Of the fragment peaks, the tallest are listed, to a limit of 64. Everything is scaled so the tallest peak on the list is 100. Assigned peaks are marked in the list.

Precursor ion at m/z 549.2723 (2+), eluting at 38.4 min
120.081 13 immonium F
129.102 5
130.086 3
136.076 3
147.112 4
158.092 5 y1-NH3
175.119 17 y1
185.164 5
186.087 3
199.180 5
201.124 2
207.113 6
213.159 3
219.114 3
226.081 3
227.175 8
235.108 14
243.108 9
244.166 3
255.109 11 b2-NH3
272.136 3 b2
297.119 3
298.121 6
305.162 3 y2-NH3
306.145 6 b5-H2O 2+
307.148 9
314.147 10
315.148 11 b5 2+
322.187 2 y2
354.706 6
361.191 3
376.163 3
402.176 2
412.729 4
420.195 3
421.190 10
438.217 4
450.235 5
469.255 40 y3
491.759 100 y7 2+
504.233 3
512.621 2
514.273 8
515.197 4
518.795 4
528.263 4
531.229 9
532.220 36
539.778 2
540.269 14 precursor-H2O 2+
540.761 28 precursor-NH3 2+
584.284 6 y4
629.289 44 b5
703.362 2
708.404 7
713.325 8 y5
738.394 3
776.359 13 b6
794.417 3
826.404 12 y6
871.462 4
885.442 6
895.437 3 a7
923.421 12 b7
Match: DRIEDFFR (0.99)
Chemical formula: C49H72N14O15
Error: -0.1 ppm
Neutral mass: 1096.530 Da
Residues the ladder does not order: none

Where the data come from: Sample conditions: run type: standard. Tandem mass spectra were obtained by HCD. Source: synthetic peptides.